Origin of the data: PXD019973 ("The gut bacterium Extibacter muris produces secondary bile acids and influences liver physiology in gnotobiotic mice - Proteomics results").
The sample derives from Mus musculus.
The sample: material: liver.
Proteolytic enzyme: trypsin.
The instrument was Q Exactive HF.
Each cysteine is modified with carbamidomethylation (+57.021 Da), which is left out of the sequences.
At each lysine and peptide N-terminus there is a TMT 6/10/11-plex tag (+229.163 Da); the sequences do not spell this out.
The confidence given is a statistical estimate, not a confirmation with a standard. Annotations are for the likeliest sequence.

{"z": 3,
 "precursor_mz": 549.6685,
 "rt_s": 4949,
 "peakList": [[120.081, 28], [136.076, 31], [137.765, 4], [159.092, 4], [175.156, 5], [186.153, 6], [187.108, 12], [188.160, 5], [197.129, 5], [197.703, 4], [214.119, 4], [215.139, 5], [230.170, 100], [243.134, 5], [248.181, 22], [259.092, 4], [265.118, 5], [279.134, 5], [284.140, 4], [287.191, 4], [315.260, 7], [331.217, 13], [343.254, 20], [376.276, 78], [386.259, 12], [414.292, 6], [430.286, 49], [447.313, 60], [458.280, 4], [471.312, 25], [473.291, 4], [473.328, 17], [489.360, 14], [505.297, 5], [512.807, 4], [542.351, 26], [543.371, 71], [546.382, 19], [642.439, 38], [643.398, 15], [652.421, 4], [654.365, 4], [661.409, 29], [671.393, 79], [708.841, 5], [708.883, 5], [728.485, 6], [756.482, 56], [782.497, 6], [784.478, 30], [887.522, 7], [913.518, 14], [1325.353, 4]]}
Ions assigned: [(376.276, "y1"), (447.313, "y2"), (546.382, "y3"), (661.409, "y4"), (331.217, "b1"), (430.286, "b2"), (543.371, "b3"), (642.439, "b4"), (756.482, "b5"), (887.522, "b6"), (643.398, "y4-H2O"), (728.485, "a5"), (214.119, "internal VN"), (230.170, "intact tag")]
Sequences that fit:
1. TVIVNMVDVAK: high
Mods: only the fixed ones; Formula: C68[13C]8H133N15[15N]2O20S; Calculated monoisotopic mass: 1645.9843 Da; Precursor error: -0.4 ppm; Backbone bonds with an ion: 10 of 10; From protein: Eukaryotic translation initiation factor 5 (Eif5, P59325); Organism: Mus musculus